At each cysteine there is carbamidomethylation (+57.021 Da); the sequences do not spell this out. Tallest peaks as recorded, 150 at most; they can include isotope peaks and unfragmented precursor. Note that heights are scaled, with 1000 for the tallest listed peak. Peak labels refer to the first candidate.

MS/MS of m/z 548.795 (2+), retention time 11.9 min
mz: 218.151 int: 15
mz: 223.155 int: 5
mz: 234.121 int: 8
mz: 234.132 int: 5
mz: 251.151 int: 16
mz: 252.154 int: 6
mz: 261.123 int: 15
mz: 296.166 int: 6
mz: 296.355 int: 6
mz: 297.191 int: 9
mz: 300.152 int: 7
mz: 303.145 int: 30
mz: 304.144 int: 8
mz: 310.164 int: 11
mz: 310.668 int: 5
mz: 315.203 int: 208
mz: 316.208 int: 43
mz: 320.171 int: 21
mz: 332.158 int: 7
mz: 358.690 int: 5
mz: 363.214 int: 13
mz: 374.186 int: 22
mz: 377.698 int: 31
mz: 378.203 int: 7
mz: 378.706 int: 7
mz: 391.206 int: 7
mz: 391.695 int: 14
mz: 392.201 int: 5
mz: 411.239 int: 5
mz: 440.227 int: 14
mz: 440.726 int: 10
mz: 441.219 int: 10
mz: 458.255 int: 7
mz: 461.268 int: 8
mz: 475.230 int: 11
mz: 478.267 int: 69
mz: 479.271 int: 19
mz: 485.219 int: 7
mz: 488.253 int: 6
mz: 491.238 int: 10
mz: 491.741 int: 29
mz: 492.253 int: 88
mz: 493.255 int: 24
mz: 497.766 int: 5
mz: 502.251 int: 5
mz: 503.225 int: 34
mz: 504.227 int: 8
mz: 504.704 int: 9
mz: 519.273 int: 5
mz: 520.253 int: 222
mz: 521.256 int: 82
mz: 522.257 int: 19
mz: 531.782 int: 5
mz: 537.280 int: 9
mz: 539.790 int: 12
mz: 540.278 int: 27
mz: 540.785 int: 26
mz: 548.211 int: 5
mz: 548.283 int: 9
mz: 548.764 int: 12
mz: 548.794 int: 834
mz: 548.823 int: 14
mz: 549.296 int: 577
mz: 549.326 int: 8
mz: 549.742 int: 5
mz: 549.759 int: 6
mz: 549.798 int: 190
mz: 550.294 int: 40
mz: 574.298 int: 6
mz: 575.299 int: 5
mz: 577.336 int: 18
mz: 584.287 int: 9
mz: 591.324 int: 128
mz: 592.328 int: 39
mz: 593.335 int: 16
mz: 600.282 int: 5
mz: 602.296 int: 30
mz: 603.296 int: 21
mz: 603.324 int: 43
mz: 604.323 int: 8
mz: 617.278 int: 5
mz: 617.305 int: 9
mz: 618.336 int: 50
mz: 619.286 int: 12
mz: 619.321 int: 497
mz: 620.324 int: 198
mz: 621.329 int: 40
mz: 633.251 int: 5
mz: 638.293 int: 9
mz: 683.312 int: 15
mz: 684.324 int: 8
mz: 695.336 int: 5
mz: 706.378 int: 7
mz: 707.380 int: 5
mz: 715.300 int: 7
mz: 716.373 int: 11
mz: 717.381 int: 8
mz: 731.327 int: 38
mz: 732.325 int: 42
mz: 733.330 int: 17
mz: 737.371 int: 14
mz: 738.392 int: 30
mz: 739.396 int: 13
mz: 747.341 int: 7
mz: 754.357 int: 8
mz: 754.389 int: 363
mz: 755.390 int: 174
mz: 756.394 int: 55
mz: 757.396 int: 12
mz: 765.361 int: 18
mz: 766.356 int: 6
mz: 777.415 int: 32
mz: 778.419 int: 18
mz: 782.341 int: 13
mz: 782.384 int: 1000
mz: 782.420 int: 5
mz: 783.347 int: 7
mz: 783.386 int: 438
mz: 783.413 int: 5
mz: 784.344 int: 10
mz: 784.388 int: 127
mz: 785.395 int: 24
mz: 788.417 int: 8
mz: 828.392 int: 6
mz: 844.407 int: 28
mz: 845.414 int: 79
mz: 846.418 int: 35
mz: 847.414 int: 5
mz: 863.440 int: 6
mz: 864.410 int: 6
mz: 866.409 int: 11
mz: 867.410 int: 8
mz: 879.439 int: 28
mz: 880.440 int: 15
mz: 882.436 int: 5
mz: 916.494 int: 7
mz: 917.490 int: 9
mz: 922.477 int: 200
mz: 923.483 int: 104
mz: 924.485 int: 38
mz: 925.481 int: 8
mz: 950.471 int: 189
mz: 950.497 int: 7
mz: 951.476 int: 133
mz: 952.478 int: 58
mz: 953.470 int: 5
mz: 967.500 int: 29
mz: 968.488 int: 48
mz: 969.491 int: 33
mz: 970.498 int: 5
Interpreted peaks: {"218.151": "y2 +AK", "315.203": "y3 +P", "478.267": "y4 +Y", "577.336": "y5 +V", "706.378": "y6 +E", "777.415": "y7 +A", "320.171": "b2 +YR", "391.206": "b3 +A", "520.253": "b4 +E", "619.321": "b5 +V", "310.164": "b5++", "782.384": "b6 +Y", "391.695": "b6++", "879.439": "b7 +P", "440.227": "b7++", "950.471": "b8 +A", "297.191": "y3-H2O", "916.494": "y8-NH3", "458.255": "y8-H2O++", "303.145": "b2-NH3", "374.186": "b3-NH3", "503.225": "b4-NH3", "602.296": "b5-NH3", "765.361": "b6-NH3", "363.214": "a3", "591.324": "a5", "754.389": "a6", "922.477": "a8", "539.790": "p-H2O++", "540.278": "p-NH3++", "548.794": "p++", "261.123": "internal YP", "332.158": "internal YPA", "310.668": "b5++ isotope", "316.208": "y3 isotope", "440.726": "b7++ isotope", "479.271": "y4 isotope", "504.227": "b4-NH3 isotope", "521.256": "b4 isotope", "522.257": "b4 2nd isotope", "549.296": "p++ isotope", "592.328": "a5 isotope", "593.335": "a5 2nd isotope", "603.296": "b5-NH3 isotope", "620.324": "b5 isotope", "621.329": "b5 2nd isotope", "707.380": "y6 isotope", "755.390": "a6 isotope", "756.394": "a6 2nd isotope", "757.396": "a6 3rd isotope", "778.419": "y7 isotope", "783.386": "b6 isotope", "784.388": "b6 2nd isotope", "785.395": "b6 3rd isotope", "880.440": "b7 isotope", "923.483": "a8 isotope", "924.485": "a8 2nd isotope", "925.481": "a8 3rd isotope", "951.476": "b8 isotope", "952.478": "b8 2nd isotope"}
Possible sequences:
  YRAEVYPAK [99%]
Bond coverage: 7 of 8
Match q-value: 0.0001

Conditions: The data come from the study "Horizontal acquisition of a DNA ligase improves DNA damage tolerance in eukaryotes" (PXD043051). The sample is from Adineta vaga. Recorded for this sample: material: whole animal soluble protein extract. Proteolysis: trypsin. Instrument used: timsTOF Pro.